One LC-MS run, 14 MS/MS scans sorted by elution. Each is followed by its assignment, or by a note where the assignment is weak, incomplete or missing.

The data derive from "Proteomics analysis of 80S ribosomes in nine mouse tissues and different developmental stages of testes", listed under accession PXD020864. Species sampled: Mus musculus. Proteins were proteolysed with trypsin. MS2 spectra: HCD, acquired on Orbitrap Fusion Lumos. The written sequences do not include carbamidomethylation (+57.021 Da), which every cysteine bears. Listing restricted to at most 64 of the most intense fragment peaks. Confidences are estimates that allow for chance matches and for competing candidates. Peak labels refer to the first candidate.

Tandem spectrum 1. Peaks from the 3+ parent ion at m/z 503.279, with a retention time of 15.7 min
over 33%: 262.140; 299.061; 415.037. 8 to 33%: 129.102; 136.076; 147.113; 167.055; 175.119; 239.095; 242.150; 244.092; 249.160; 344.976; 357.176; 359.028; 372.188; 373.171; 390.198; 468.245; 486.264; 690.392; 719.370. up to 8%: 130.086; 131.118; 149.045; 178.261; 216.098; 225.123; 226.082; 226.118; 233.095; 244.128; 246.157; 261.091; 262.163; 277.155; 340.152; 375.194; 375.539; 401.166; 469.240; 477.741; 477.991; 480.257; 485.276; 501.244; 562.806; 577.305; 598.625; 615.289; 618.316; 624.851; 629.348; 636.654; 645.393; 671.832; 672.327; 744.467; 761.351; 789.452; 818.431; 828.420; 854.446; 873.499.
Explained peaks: 175.119 y1, 246.157 y2, 375.194 y3, 480.257 b4, 485.276 y4-H2O, 486.264 y4-NH3, 577.305 b5, 618.316 y5, 690.392 b6, 719.370 y6, 789.452 b7, 818.431 y7, 873.499 b8-NH3
Call: RPPEPLVTDKEAR (confidence 90%)
Matched intensity: 12%
Bonds covered: 8 of 12
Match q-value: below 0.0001
Protein: All-trans-retinol 13,14-reductase (Retsat, Q64FW2)
Position in protein: 38-50
Residues the ladder does not order: R1-E4, D9-K10

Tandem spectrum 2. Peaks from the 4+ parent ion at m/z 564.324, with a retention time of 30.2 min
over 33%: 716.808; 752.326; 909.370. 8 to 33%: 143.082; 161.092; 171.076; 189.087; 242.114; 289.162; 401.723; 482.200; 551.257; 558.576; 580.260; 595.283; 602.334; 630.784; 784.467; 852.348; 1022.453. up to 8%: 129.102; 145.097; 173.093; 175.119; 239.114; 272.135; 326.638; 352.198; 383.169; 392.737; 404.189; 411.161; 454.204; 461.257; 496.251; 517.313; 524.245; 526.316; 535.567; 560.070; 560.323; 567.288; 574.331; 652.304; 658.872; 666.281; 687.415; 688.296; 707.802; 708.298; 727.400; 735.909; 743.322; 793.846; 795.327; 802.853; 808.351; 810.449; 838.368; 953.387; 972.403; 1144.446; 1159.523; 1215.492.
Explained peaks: 175.119 y1, 392.737 y7++, 461.257 b8-NH3++, 517.313 b9-H2O++, 526.316 b9++, 560.070 precursor-NH3++++, 560.323 precursor-NH3++++ isotope, 574.331 y5, 602.334 y11++, 658.872 y12++, 687.415 y6, 727.400 b13-NH3++, 735.909 b13++, 784.467 y7, 810.449 b7
Call: QVRPVTEKLPANHPLLTGQR (confidence 90%)
Matched intensity: 11%
Bonds covered: 7 of 19
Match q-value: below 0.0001
Protein: V-type proton ATPase catalytic subunit A (Atp6v1a, P50516)
Position in protein: 213-232
Residues the ladder does not order: Q1-E7, P10-H13, L16-Q19

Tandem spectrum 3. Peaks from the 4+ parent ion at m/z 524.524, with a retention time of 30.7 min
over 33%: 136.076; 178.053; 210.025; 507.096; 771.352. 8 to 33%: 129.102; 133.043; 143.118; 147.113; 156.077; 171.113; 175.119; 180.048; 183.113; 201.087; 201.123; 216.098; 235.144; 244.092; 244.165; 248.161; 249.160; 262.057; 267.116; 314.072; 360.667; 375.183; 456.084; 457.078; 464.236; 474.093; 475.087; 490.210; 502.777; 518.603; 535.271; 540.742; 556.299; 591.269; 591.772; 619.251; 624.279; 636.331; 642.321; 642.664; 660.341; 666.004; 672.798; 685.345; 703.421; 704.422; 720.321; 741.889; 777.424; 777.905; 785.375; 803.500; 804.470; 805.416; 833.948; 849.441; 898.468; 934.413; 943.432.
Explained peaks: 143.118 a2, 171.113 b2, 175.119 y1, 518.603 y13+++, 556.299 y14+++, 642.321 y16+++, 666.004 y17+++, 685.345 y11++, 741.889 y12++, 833.948 y14++, 898.468 y15++
Call: VAEELALEQAKKESEHQR (confidence 90%)
Matched intensity: 14%
Bonds covered: 8 of 17
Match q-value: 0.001
Protein: MICOS complex subunit Mic19 (Chchd3, Q9CRB9)
Position in protein: 66-83
Residues the ladder does not order: E8-Q17

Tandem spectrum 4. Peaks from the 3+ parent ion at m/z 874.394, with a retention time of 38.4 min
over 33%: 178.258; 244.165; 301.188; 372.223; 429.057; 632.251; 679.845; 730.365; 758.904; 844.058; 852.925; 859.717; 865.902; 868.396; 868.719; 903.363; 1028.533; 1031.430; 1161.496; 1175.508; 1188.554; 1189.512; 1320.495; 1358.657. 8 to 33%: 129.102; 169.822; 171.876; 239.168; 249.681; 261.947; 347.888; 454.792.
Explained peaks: 129.102 y1-H2O, 244.165 y2, 301.188 y3, 372.223 y4, 632.251 b11++, 679.845 y13++, 730.365 y14++, 868.396 precursor-H2O+++, 868.719 precursor-NH3+++, 903.363 b8, 1028.533 y10, 1031.430 b9, 1188.554 y11, 1189.512 b22++, 1358.657 y13
Call: GAVRDDCEQMTGLCSCRPGVAGPK (confidence 90%)
Matched intensity: 57%
Bonds covered: 9 of 23
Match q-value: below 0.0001
Protein: Agrin (Agrn, A2ASQ1)
Position in protein: 748-771
Residues the ladder does not order: G1-E8, G12-L13, S15-V20, P23-K24

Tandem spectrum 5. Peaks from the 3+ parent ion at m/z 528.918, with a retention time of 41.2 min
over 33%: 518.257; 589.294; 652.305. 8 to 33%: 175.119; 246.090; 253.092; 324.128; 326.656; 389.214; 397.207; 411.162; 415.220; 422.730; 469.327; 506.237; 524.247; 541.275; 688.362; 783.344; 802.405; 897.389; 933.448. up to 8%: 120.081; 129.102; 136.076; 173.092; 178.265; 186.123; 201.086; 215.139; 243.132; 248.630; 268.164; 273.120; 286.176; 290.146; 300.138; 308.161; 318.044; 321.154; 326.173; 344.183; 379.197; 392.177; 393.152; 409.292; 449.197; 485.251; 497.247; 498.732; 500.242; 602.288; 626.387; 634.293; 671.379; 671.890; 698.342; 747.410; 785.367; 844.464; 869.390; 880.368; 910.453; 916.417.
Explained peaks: 173.092 int. AE-CO, 175.119 y1, 201.086 int. AE, 246.090 int. MN, 253.092 b2, 273.120 y2-NH3, 290.146 y2, 324.128 b3, 326.656 b6++, 389.214 y3, 392.177 b7++, 393.152 b4-H2O, 411.162 b4, 449.197 b8++, 498.732 b9++, 500.242 y4-H2O, 506.237 b5-H2O, 518.257 y4, 524.247 b5, 589.294 y5, 634.293 b6-H2O, 652.305 b6, 688.362 y6, 783.344 b7, 802.405 y7, 869.390 a8, 880.368 b8-NH3, 897.389 b8, 916.417 y8-NH3, 933.448 y8
Call: DHASIQMNVAEVDR (confidence 99%)
Matched intensity: 72%
Bonds covered: 12 of 13
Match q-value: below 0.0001
Residues the ladder does not order: D1-H2

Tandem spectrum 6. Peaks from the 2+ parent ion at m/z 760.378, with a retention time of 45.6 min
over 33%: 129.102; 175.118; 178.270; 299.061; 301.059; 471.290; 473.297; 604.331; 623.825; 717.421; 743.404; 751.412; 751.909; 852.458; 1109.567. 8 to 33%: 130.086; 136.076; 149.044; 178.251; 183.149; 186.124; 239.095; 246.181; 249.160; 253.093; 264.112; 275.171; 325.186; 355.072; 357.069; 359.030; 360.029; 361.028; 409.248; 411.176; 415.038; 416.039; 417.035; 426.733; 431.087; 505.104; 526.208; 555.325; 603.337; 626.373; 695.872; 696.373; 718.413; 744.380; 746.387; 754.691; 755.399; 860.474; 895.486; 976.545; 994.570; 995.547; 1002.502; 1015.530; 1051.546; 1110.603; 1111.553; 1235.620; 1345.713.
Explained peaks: 129.102 y1-H2O, 130.086 y1-NH3, 136.076 immonium Y, 246.181 y2, 409.248 y3, 411.176 b3, 526.208 b4, 623.825 y11++, 895.486 y8, 976.545 y9-H2O, 994.570 y9, 1109.567 y10
Call: SWHDVQVSTAYVK (confidence 90%)
Matched intensity: 16%
Bonds covered: 6 of 12
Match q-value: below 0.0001
Protein: Tumor protein D54 (Tpd52l2, Q9CYZ2)
Position in protein: 96-108
Residues the ladder does not order: S1-W2, Q6-A10, V12-K13

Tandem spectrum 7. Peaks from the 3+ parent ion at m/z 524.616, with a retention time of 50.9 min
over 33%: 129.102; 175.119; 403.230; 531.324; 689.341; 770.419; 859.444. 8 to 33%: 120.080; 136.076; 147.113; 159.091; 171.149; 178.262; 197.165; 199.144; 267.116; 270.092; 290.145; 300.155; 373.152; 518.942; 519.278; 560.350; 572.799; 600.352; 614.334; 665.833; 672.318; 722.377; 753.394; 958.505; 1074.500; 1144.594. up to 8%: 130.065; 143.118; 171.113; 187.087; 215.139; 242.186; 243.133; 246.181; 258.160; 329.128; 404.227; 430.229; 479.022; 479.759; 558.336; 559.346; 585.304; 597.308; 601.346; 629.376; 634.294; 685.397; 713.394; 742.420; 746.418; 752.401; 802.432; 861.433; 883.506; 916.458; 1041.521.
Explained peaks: 159.091 immonium W, 175.119 y1, 300.155 int. IAD, 404.227 b7-NH3++, 479.759 y8++, 518.942 precursor-NH3+++, 519.278 precursor-NH3+++ isotope, 572.799 y10++, 597.308 b5-NH3, 614.334 b5, 722.377 y12++, 958.505 y8, 1144.594 y10
Call: KWIADLPSMQLNR (confidence 80%)

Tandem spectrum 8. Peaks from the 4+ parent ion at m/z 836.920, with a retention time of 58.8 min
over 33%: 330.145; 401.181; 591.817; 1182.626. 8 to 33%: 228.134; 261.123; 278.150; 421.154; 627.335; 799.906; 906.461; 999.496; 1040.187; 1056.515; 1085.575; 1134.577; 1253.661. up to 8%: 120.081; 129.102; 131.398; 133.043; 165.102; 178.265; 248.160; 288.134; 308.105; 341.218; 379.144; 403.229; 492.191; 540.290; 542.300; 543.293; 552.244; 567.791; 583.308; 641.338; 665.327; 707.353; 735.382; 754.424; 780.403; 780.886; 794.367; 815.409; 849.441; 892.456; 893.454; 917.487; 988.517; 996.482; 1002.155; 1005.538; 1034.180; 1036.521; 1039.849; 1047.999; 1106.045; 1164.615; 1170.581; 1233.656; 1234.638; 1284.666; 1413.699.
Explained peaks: 129.102 y1-H2O, 228.134 b3, 248.160 y2, 341.218 b4, 567.791 b11++, 735.382 y13++, 799.906 y14++, 849.441 y15++, 892.456 b9, 906.461 y16++, 999.496 y18++, 1002.155 y27+++, 1005.538 b10, 1039.849 y28+++, 1040.187 y28+++ isotope, 1047.999 y19-NH3++, 1056.515 y19++, 1106.045 y20++, 1134.577 b11, 1170.581 y21++, 1233.656 b12
Call: AGVLADDHLIEVNGENVENASHEEVVEKVTK (confidence 90%)
Matched intensity: 21%
Bonds covered: 12 of 30
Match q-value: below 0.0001
Protein: Na(+)/H(+) exchange regulatory cofactor NHE-RF3 (Pdzk1, Q9JIL4)
Position in protein: 172-202
Residues the ladder does not order: A1-V3, A5-L9, G14-E15, N19-V29, T30-K31

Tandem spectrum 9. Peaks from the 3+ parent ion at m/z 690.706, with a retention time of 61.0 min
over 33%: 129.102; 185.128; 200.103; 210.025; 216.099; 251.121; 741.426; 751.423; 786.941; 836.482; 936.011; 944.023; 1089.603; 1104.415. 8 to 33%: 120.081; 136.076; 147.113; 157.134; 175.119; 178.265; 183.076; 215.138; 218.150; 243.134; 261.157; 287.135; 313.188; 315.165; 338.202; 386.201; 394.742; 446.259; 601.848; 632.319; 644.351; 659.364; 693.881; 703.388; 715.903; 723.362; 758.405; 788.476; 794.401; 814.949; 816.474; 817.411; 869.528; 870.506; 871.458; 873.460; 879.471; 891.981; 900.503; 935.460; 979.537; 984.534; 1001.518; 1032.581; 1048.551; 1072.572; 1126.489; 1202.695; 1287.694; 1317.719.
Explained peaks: 129.102 y1-H2O, 147.113 y1, 183.076 b2-NH3, 200.103 b2, 218.150 y2, 313.188 b3, 446.259 y4, 632.319 y6, 644.351 y12++, 693.881 y13++, 758.405 y14++, 814.949 y15++, 873.460 y8, 879.471 y16++, 936.011 y17++, 1001.518 y9, 1072.572 y10, 1287.694 y12
Call: AQLELEVSKAQQLADVEAK (confidence 99%)
Matched intensity: 26%
Bonds covered: 13 of 18
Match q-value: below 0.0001
Protein: Major vault protein (Mvp, Q9EQK5)
Position in protein: 775-793
Residues the ladder does not order: A1-Q2, S8-K9, Q12-L13, A14-D15, V16-E17
Probably co-isolated: IASQVAALDLGYKPGVEAIR/3 at m/z 691.06, with 175.119 y1, 185.128 b2, 741.426 y7, 1032.581 y9, 1089.603 y10, 1202.695 y11, 1317.719 y12

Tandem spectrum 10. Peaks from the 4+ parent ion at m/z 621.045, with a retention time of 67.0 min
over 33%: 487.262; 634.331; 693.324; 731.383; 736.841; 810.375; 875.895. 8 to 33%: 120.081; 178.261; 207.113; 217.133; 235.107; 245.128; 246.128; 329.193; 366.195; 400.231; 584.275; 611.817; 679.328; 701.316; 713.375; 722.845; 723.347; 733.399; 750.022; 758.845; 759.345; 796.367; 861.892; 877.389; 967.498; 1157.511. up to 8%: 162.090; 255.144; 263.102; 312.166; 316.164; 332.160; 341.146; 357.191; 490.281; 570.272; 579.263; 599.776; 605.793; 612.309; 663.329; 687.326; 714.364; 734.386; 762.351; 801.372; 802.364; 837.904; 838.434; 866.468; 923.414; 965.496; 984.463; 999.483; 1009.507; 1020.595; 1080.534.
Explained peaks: 120.081 immonium F, 207.113 a2, 217.133 int. PF-CO, 235.107 b2, 245.128 int. PF, 255.144 y2-NH3, 312.166 y3-NH3, 316.164 int. PFA, 329.193 y3, 332.160 b3, 341.146 int. PEN, 357.191 y7-H2O++, 366.195 y7++, 400.231 y4, 487.262 y5, 579.263 b10++, 584.275 y21++++, 605.793 y11-NH3++, 634.331 y6, 701.316 b12++, 713.375 y7-H2O, 714.364 y7-NH3, 722.845 y13-NH3++, 723.347 y13-NH3++ isotope, 731.383 y7, 736.841 b13++, 801.372 b14-H2O++, 810.375 b14++, 875.895 b15++, 1080.534 y10, 1157.511 b10
Call: FSPENMTGRHPFAFMPFSAGPR (confidence 99%)
Matched intensity: 69%
Bonds covered: 12 of 21
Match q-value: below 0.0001
Protein: Cytochrome P450 4B1 (Cyp4b1, Q64462)
Position in protein: 430-451
Residues the ladder does not order: E4-H10, P11-F12, G20-R22

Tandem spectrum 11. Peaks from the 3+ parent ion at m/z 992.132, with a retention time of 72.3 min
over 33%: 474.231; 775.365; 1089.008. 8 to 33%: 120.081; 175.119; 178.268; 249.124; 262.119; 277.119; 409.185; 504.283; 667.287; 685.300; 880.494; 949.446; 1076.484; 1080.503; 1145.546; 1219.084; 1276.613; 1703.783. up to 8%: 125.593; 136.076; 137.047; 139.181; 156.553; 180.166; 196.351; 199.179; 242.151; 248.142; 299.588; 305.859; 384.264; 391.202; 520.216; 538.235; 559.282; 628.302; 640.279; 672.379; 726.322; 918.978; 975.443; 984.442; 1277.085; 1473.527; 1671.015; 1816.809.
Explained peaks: 120.081 immonium F, 175.119 y1, 249.124 a2, 262.119 int. FN, 277.119 b2, 409.185 int. FFN, 474.231 y4, 520.216 b4-H2O, 538.235 b4, 667.287 b5-H2O, 685.300 b5, 726.322 y6, 775.365 y13++, 1080.503 y19-NH3++, 1089.008 y19++, 1145.546 y20++, 1219.084 y21++
Call: EFFNFLPLSSQDPAPIRECHDPSDR (confidence 90%)
Matched intensity: 64%
Bonds covered: 8 of 24
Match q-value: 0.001
Protein: Propionyl-CoA carboxylase beta chain, mitochondrial (Pccb, Q99MN9)
Position in protein: 275-299
Residues the ladder does not order: E1-F2, F3-N4, P7-D12, P13-C19, H20-D21, P22-D24

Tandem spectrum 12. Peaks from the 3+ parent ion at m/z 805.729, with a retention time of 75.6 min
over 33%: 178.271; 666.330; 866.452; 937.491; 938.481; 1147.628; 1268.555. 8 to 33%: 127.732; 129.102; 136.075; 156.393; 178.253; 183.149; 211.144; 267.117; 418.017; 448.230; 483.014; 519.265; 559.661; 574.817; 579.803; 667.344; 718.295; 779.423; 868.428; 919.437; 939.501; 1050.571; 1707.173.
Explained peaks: 136.075 immonium Y, 183.149 int. PI-CO, 211.144 int. PI, 267.117 a2, 448.230 y3, 519.265 y4, 666.330 y5, 779.423 y6, 866.452 y7, 937.491 y8, 1050.571 y9, 1147.628 y10, 1268.555 b11
Call: MYQKGQETSTNPIASIFAWSR (confidence 90%)
Matched intensity: 59%
Bonds covered: 8 of 20
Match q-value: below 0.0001
Protein: Isocitrate dehydrogenase [NADP] cytoplasmic (Idh1, O88844)
Position in protein: 318-338
Residues the ladder does not order: M1-N11, W19-R21

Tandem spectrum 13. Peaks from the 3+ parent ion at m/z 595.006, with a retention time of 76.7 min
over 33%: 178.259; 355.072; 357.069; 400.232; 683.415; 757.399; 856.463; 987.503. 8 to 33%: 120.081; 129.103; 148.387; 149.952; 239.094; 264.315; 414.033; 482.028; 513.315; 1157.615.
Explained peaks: 120.081 immonium F, 400.232 y4, 513.315 y5, 683.415 y7, 757.399 b7, 856.463 b8, 987.503 b9, 1157.615 b11
Call: ARVGFPEVMLGILPGAR (confidence 90%)
Matched intensity: 45%
Bonds covered: 7 of 16
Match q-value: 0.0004
Protein: Peroxisomal bifunctional enzyme (Ehhadh, Q9DBM2)
Position in protein: 116-132
Residues the ladder does not order: A1-E7, P14-R17

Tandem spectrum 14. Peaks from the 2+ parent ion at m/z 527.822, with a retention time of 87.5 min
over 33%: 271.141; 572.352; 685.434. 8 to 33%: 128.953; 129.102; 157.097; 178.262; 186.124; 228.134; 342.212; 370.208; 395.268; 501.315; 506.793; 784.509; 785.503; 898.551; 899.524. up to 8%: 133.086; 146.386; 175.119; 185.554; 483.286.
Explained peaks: 175.119 y1, 228.134 int. LN, 342.212 a3, 370.208 b3, 483.286 b4, 572.352 y5, 685.434 y6
Call: QQLLLLNGR (confidence 90%)
Matched intensity: 45%
Bonds covered: 3 of 8
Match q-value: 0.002
Protein: Nesprin-1 (Syne1, Q6ZWR6)
Position in protein: 681-689
Residues the ladder does not order: Q1-L3, L5-G8